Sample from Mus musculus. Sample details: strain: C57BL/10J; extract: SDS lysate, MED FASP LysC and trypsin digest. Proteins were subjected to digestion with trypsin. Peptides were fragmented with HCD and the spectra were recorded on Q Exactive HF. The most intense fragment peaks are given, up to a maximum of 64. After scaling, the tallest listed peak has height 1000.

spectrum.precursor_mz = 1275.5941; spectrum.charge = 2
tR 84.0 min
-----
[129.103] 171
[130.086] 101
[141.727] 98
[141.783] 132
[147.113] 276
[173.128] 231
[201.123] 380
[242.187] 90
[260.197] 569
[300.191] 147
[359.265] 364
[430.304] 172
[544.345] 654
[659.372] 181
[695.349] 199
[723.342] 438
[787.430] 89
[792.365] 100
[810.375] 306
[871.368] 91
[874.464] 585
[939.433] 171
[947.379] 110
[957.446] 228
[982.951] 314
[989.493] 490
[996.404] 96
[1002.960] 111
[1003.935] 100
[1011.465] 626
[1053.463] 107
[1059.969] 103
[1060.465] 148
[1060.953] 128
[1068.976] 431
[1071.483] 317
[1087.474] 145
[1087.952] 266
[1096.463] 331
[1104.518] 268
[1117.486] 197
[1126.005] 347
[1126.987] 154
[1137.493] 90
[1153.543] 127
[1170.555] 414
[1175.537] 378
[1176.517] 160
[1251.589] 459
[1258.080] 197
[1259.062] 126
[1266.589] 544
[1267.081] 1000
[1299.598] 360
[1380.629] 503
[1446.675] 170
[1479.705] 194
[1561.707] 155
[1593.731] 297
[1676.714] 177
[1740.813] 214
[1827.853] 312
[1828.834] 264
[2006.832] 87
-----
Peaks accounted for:
129.10 y1-18
130.09 y1-17
147.11 y1
173.13 a2
201.12 b2
242.19 y2-18
260.20 y2
300.19 b3
359.27 y3
430.30 y4
544.35 y5
659.37 y6
695.35 a7
723.34 b7
787.43 y7
792.37 b8-18
810.38 b8
874.46 y8
939.43 b9-18
957.45 b9
982.95 y17^2+
989.49 y9
1002.96 y18-17^2+
1003.94 b18^2+
1011.47 y18^2+
1053.46 b10-18
1059.97 y19-18^2+
1060.47 y19-17^2+
1060.95 b19^2+
1068.98 y19^2+
1071.48 b10
1087.95 b20-17^2+
1096.46 b20^2+
1104.52 y10
1117.49 y20-17^2+
1126.01 y20^2+
1137.49 b21-17^2+
1153.54 b11-17
1170.56 b11
1175.54 y21^2+
1251.59 y11
1266.59 precursor-18^2+
1267.08 precursor-17^2+
1299.60 b12
1380.63 y12
1446.68 b13
1479.71 y13
1561.71 b14
1593.73 y14
1676.71 b15
1740.81 y15
1827.85 y16
2006.83 b18
Best match: SIVNN[Deamidated]GHSFNVEFDDSQDNAVLK
Confidence: confident
Other possibilities: none
Mods: deamidation on N5 | Error: +2.6 ppm | Cleavages seen: 21 of 22 | Precursor neutral mass: 2549.174 Da